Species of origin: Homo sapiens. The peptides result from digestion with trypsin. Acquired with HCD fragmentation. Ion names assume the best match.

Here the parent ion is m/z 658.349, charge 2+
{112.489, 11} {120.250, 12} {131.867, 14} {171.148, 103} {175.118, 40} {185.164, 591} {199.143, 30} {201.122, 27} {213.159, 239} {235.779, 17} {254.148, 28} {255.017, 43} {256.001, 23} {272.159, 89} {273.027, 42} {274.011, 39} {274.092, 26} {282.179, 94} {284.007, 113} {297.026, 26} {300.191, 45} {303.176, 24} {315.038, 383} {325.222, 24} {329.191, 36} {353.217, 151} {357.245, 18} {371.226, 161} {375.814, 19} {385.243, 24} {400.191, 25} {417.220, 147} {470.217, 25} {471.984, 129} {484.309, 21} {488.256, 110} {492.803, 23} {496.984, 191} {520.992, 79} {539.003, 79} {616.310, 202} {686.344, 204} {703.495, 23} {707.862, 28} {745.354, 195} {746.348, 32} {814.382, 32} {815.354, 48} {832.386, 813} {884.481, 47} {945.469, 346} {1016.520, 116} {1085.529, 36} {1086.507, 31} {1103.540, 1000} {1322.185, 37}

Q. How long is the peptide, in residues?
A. Peptide length = 12 residues.

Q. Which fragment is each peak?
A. 175.12 [y1 +R], 303.18 [y2 +Q], 417.22 [y3 +N], 488.26 [y4 +A], 616.31 [y5 +Q], 745.35 [y6 +E], 832.39 [y7 +S], 945.47 [y8 +L], 1016.52 [y9 +A], 1103.54 [y10 +S], 213.16 [b2 +VI], 300.19 [b3 +S], 371.23 [b4 +A], 484.31 [b5 +L], 400.19 [y3-NH3], 814.38 [y7-H2O], 815.35 [y7-NH3], 1085.53 [y10-H2O], 1086.51 [y10-NH3], 282.18 [b3-H2O], 353.22 [b4-H2O], 185.16 [a2], 201.12 [internal-IS], 254.15 [internal-ISA-H2O], 272.16 [internal-ISA], 385.24 [internal-ISAL]

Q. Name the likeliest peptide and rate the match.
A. VISALSEQANQR
How sure: 99%